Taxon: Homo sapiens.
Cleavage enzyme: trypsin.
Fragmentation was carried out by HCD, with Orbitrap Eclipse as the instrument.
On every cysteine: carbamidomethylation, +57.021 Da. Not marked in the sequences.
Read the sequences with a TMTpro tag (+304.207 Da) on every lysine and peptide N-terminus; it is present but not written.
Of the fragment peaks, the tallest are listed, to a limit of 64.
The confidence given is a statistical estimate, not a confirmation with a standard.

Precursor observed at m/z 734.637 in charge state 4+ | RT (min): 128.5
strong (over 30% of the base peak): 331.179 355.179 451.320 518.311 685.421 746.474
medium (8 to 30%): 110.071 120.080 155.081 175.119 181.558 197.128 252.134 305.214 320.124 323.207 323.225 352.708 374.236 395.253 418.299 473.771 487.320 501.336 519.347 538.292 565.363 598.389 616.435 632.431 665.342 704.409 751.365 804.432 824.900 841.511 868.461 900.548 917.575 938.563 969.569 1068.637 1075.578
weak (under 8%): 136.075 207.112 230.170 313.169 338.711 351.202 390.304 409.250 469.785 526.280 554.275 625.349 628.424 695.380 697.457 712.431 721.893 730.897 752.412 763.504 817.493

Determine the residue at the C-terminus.
That is lysine (K).

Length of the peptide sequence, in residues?
Length: 21 residues.

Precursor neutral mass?
The neutral mass is 2934.519 Da, from (m/z − 1.00728) × 4.

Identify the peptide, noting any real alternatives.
{"IVVFVDMGHSAFQVSACAFNK": 0.90}

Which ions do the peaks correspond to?
ion	m/z
y1	451.320
immonium F	120.080
b1	418.299
intact tag	305.214
b13^2	868.461
y2	565.363
b12^2	804.432
b3	616.435
immonium H	110.071
y3	712.431
b11-H2O^2	721.893
b11^2	730.897
b4	763.504
a1	390.304
b10^2	695.380

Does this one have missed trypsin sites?
No, none.

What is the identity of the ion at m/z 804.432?
At m/z 804.432 the ion is b12^2, which denotes the first 12 residues (IVVFVDMGHSAF), charge 2+.

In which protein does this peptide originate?
Heat shock protein 105 kDa (HSPH1, Q92598), residues 197 to 217.